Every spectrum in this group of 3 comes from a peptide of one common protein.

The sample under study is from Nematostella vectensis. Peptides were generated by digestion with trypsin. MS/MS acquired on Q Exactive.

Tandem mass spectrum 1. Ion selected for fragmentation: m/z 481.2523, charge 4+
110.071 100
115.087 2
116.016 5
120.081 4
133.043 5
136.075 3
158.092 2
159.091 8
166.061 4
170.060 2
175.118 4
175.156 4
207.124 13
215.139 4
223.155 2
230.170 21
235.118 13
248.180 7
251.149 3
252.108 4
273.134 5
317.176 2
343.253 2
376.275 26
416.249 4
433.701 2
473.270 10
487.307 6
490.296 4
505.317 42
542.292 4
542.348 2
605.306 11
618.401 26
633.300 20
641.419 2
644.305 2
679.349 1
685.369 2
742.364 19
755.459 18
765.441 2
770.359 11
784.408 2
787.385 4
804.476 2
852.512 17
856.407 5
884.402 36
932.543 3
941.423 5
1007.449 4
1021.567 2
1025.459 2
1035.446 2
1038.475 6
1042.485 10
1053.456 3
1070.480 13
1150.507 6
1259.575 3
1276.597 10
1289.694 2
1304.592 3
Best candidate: [TMT6plex]-WGC[Carbamidomethyl]HNWPHLEK[TMT6plex] [confident]
Fragment annotation: 110.071: imm. H, 133.043: imm. C(cam), 159.091: imm. W, 207.124: internal PH-CO, 223.155: internal HL-CO, 230.170: whole tag, 235.118: internal PH, 251.149: internal HL, 252.108: internal HN, 376.275: y1, 416.249: b1, 433.701: b5-H2O++, 473.270: b2, 487.307: y2-H2O, 505.317: y2, 605.306: a3, 618.401: y3, 633.300: b3, 742.364: a4, 755.459: y4, 770.359: b4, 852.512: y5, 856.407: a5, 884.402: b5, 1021.567: y6-NH3, 1042.485: a6, 1053.456: b6-NH3, 1070.480: b6, 1150.507: b7-NH3, 1276.597: a8, 1289.694: y8, 1304.592: b8

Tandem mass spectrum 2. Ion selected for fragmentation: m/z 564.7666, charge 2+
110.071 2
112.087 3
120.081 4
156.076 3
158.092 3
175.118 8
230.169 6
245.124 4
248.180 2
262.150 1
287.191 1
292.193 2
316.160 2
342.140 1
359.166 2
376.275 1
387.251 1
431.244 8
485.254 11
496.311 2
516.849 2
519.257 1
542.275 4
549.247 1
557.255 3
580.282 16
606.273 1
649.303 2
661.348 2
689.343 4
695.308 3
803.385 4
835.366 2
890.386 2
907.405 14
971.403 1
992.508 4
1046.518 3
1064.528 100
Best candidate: [TMT6plex]-GM[Oxidation]DGFNSR [confident]
Fragment annotation: 112.087: imm. R-NH3, 120.081: imm. F, 158.092: y1-NH3, 175.118: y1, 230.169: whole tag, 245.124: y2-NH3, 262.150: y2, 287.191: b1, 359.166: y3-NH3, 485.254: b3-CH4SO, 542.275: b4-CH4SO, 549.247: b3, 580.282: y5, 606.273: b4, 689.343: b5-CH4SO, 695.308: y6, 803.385: b6-CH4SO

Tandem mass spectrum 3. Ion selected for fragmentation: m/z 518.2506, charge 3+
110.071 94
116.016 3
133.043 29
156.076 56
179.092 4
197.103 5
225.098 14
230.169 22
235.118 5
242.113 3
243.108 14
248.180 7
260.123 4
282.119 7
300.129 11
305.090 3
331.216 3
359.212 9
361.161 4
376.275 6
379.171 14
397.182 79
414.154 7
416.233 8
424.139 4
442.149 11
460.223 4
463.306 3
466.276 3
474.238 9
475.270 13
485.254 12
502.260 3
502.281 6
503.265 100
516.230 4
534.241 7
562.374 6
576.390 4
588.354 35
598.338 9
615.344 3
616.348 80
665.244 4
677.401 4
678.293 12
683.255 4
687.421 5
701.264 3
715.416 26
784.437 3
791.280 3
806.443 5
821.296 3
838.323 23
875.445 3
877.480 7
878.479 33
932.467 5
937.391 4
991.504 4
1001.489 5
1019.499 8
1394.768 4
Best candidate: [TMT6plex]-EGSIVC[Carbamidomethyl]GSHPGSH [confident]
Fragment annotation: 110.071: imm. H, 133.043: imm. C(cam), 156.076: y1, 225.098: y2-H2O, 230.169: whole tag, 235.118: internal HP, 242.113: internal PGS, 243.108: y2, 282.119: y3-H2O, 300.129: y3, 305.090: internal C[Carbamidomethyl]GS, 331.216: a1, 359.212: b1, 379.171: y4-H2O, 397.182: y4, 416.233: b2, 442.149: internal C[Carbamidomethyl]GSH, 460.223: internal SIVC[Carbamidomethyl], 475.270: a3, 485.254: b3-H2O, 503.265: b3, 516.230: y5-H2O, 534.241: y5, 588.354: a4, 598.338: b4-H2O, 616.348: b4, 678.293: y7, 687.421: a5, 715.416: b5, 838.323: y8, 875.445: b6, 932.467: b7, 937.391: y9, 991.504: a8, 1001.489: b8-H2O, 1019.499: b8

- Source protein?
  Uncharacterized protein (NEMVEDRAFT_v1g245862, A7SKF1).

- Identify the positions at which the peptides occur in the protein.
  EGSIVCGSHPGSH (62-74), WGCHNWPHLEK (78-88), GMDGFNSR (121-128).

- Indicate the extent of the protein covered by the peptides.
  Coverage by residue: 32 of 179 (18%).